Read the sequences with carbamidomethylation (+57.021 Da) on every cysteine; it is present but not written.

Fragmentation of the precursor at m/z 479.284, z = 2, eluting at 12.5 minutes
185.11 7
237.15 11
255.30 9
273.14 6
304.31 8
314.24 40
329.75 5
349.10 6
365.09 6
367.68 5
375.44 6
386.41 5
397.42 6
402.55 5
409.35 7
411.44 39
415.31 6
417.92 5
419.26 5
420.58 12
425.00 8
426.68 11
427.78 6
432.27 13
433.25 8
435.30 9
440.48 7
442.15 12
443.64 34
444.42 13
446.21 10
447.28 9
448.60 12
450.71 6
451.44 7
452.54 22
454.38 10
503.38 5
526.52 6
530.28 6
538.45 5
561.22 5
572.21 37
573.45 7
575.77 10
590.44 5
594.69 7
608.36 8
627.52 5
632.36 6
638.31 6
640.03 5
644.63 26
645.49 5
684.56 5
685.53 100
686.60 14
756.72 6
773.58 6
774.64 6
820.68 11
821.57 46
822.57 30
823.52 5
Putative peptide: K(+8)K(+8)LEEER(+10) (98%)
Mods: a heavy SILAC label on K1, a heavy SILAC label on K2 and a heavy SILAC label on R7
Chemical formula: C21[13C]18H70N4[15N]8O14
Observed mass: 956.553 Da
Order taken from the database: none
Peak labels:
| m/z | ion |
|---|---|
| 685.53 | y5 |
| 821.57 | y6 |
| 314.24 | y2 |
| 411.44 | y6^2+ |
| 572.21 | y4 |
| 443.64 | y3 |
| 822.57 | y6 M+1 |
| 644.63 | b5 |
| 686.60 | y5 M+1 |
| 255.30 | b2-H2O |
| 773.58 | b6 |
| 386.41 | b3 |
| 645.49 | b5 M+1 |
| 627.52 | b5-NH3 |

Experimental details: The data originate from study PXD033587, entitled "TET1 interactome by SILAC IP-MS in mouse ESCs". The origin of the sample is Mus musculus. FLAG immunoprecipitation, SDS elution, SDS-PAGE with 5-7 gel slices per lane, trypsin digestion; nano reverse-phase C18 LC, LTQ-Orbitrap Velos with CID; SILAC light versus heavy (Lys6 or Lys8/Arg10) label swap. The sample: material: embryonic stem cells; silac mix: empty vector IP (light) vs Tet1 FLAG IP (heavy). Protein digestion was performed with trypsin. Instrument = LTQ Orbitrap Velos; fragmentation = CID. Expect fragment mass errors of up to 0.5 m/z.